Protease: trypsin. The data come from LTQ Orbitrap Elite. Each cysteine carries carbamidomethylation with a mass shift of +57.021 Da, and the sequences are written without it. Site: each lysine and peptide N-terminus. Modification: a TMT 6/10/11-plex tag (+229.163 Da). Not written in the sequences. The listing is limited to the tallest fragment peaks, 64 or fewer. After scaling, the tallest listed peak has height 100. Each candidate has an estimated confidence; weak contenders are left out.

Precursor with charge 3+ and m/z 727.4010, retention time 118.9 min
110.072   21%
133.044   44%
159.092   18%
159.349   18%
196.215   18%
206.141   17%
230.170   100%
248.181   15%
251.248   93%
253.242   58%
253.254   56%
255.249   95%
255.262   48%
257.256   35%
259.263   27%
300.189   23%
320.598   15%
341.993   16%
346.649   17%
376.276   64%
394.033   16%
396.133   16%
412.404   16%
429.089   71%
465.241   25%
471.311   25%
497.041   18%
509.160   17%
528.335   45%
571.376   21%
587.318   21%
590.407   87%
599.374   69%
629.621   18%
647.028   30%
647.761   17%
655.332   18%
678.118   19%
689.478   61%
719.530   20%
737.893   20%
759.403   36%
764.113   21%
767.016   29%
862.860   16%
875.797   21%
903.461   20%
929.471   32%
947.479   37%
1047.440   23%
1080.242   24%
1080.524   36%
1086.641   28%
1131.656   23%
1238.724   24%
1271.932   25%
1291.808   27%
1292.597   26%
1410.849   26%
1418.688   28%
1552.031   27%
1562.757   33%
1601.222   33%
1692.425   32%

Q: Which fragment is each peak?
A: {"376.276": "y1+", "590.407": "y3+", "689.478": "y4+", "471.311": "b2+", "528.335": "b3+", "599.374": "b4+", "759.403": "b5+", "947.479": "b7+", "929.471": "b7-H2O+", "571.376": "a4+", "300.189": "internal SIV", "133.044": "C(cam) immonium", "230.170": "whole tag"}

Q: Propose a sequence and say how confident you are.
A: LQGACTSCPSSIVTLK, 0.99